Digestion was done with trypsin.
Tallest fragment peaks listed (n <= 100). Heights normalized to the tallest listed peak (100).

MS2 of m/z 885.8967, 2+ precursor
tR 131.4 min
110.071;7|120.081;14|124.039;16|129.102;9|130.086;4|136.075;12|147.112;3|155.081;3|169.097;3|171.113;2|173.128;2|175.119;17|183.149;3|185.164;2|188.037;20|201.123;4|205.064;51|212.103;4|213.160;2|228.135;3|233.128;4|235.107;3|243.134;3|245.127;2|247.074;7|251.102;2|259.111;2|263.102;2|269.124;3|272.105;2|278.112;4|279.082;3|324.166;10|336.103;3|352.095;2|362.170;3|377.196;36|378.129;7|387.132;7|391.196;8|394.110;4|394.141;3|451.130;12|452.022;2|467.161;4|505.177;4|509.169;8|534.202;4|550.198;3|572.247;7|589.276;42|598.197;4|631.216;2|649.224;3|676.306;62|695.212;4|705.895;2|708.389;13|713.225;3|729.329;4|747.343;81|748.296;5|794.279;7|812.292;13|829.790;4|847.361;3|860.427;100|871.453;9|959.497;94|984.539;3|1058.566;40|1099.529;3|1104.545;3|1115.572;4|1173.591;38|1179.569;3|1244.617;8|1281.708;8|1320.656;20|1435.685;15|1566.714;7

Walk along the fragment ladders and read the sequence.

With m/z 885.8967 and charge 2+, the precursor has a neutral mass of 1769.779 Da.

The y series goes from the C-terminus, and its starting value is water plus a proton (19.018):
y1 175.119: +156.101 = R
y3 377.196: +202.077 = a gap that fits A + M, or D + S, or T + T (order open)
y5 589.276: +212.080 = a gap that fits D + P (order open)
y6 676.306: +87.030 = S
y7 747.343: +71.037 = A
y8 860.427: +113.084 = L/I
y9 959.497: +99.070 = V
y10 1058.566: +99.069 = V
y11 1173.591: +115.025 = D
y12 1320.656: +147.065 = F
y13 1435.685: +115.029 = D
y14 1566.714: +131.029 = M
The gap from the last y ion to the whole peptide (MH+) is 204.07, which corresponds to a gap that fits F + G, or G + M(+15.99) (order open)

From a start of one proton (1.007), the b ions read from the N-terminal end:
b2 205.064: +204.057 = a gap that fits G + M(+15.99) (order open)
b3 336.103: +131.039 = M
b4 451.130: +115.027 = D
b5 598.197: +147.067 = F
b6 713.225: +115.028 = D
b7 812.292: +99.067 = V

Reading, N- to C-terminus: [204.057]MDFDVVLAS[212.080][202.077]R (unresolved stretches are given as masses). Leu and Ile weigh the same, so both are written L.

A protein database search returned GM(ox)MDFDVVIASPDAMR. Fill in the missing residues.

The gap of 204.057 is GM(ox), calculated 204.057.
The gap of 212.080 is PD, calculated 212.080.
The gap of 202.077 is AM, calculated 202.078.
Whole peptide: calculated 1769.779 Da, measured 1769.779.

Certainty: 99%
Assigned peaks: 120.081 = imm(F); 175.119 = y1; 185.164 = int(VI-CO); 205.064 = b2; 213.160 = int(VI); 235.107 = int(DF-CO); 247.074 = int(MD); 263.102 = int(DF); 272.105 = b3-CH4SO; 279.082 = int(M(ox)M); 336.103 = b3; 362.170 = int(FDV); 377.196 = y3; 378.129 = int(DFD); 387.132 = b4-CH4SO; 394.110 = int(M(ox)MD); 394.141 = int(MDF); 451.130 = b4; 509.169 = int(MDFD); 534.202 = b5-CH4SO; 572.247 = y5-NH3; 589.276 = y5; 598.197 = b5; 649.224 = b6-CH4SO; 676.306 = y6; 695.212 = b6-H2O; 713.225 = b6; 729.329 = y7-H2O; 747.343 = y7; 748.296 = b7-CH4SO; 794.279 = b7-H2O; 812.292 = b7; 847.361 = b8-CH4SO; 860.427 = y8; 959.497 = y9; 1058.566 = y10; 1173.591 = y11; 1320.656 = y12; 1435.685 = y13; 1566.714 = y14